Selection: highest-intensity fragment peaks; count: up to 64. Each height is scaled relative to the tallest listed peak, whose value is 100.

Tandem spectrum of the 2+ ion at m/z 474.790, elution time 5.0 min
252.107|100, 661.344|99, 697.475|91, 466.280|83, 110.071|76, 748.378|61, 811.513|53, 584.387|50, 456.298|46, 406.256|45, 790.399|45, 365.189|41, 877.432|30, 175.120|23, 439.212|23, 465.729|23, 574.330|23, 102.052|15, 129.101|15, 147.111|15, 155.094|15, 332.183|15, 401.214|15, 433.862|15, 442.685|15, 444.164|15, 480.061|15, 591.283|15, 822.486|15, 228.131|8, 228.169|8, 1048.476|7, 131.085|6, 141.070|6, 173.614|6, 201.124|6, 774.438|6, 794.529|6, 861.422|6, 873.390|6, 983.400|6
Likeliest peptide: HNLKPAIR, 99%
Molecular formula: C42H73N15O10
Explained peaks:
m/z 110.071: H immonium
m/z 175.120: y(1)
m/z 252.107: b(2)
m/z 365.189: b(3)
m/z 406.256: y(7)^2
m/z 456.298: y(4)
m/z 466.280: precursor-NH3^2
m/z 584.387: y(5)
m/z 697.475: y(6)
m/z 811.513: y(7)

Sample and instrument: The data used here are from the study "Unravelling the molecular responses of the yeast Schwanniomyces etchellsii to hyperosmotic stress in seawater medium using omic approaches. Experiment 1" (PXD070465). Recorded for this sample: organism: Schwanniomyces etchellsii; strain: CECT 11406; material: yeast cells. The sample was digested using trypsin. MS instrument: TripleTOF 6600+.